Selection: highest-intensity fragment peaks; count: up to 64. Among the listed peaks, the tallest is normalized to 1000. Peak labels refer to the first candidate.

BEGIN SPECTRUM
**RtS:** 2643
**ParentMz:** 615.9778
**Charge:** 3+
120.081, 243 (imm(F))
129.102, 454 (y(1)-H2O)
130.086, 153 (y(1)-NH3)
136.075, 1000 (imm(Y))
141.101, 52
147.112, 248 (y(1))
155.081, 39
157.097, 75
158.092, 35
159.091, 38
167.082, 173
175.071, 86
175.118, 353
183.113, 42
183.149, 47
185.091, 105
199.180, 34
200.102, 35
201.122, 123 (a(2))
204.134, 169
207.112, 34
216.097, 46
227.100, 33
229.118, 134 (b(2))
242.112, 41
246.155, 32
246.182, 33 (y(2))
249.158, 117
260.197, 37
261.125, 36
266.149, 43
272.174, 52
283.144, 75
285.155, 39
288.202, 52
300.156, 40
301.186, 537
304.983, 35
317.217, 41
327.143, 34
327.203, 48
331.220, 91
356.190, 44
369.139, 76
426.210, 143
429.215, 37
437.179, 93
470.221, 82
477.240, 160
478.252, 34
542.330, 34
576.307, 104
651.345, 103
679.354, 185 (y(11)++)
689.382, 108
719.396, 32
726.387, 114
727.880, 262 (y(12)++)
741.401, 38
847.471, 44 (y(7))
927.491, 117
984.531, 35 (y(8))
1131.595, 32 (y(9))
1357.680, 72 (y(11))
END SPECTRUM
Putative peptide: IDYPPEFHQRPGYVK
Confidence in the match: 99%
Modified residues: none
Elemental formula: C87H124N22O23
Theoretical neutral mass: 1844.9210 Da
Mass error: -5.1 ppm
Backbone bonds with an ion: 8 of 14
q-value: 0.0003
Protein: YTH domain-containing protein 1 (Ythdc1, E9Q5K9)
Location: 552-566
Order taken from the database: I1-D2, P5-E6, Q9-Y13

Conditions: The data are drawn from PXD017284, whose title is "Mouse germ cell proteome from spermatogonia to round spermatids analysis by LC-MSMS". Species of origin: Mus musculus. Recorded for this sample: material: male germ cells; fraction: fraction 3. Proteins were digested with trypsin. Acquired on Q Exactive HF with HCD.